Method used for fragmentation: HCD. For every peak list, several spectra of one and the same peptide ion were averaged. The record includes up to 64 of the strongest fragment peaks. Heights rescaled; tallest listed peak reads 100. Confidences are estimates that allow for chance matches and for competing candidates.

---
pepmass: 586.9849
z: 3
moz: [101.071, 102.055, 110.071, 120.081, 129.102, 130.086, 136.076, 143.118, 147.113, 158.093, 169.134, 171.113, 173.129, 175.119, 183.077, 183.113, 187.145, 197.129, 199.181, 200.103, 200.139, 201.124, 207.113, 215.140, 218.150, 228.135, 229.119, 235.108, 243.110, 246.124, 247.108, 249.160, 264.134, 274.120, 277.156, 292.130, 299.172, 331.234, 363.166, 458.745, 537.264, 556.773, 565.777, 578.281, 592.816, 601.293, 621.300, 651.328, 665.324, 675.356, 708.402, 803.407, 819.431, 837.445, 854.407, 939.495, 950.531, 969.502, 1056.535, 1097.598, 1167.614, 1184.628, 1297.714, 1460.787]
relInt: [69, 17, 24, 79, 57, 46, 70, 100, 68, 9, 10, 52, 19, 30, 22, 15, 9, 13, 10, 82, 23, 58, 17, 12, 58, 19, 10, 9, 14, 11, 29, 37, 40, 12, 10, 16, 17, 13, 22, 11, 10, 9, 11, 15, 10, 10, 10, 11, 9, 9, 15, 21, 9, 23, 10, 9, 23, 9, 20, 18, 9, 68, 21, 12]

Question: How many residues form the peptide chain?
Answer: Residue count: 15.

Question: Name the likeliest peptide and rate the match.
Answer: VAQYISFLELNQIAK + a sodium ion in place of a proton (+21.982 Da) (site open)
Estimated probability: 0.99

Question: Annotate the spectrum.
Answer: 101.07 is imm Q, 120.08 is imm F, 129.10 is y1-H2O, 130.09 is y1-NH3, 136.08 is imm Y, 143.12 is a2, 147.11 is y1, 171.11 is b2, 200.10 is AQ internal, 200.14 is y2-H2O, 201.12 is y2-NH3, 207.11 is SF-CO internal, 218.15 is y2, 228.14 is LN internal, 235.11 is SF internal, 243.11 is NQ internal, 249.16 is YI-CO internal, 264.13 is QY-CO internal, 277.16 is YI internal, 292.13 is QY internal, 299.17 is b3, 331.23 is y3, 363.17 is AQY internal, 592.82 is y10 2+, 819.43 is y7-H2O, 837.45 is y7, 950.53 is y8, 1097.60 is y9, 1167.61 is y10-NH3, 1184.63 is y10, 1297.71 is y11, 1460.79 is y12

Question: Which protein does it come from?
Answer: Uncharacterized protein YggE (yggE, P0ADS6), residues 69 to 83.

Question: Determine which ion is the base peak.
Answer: Ion: a2. m/z: 143.118. Corresponds to the first 2 residues (VA), charge 1+, minus CO.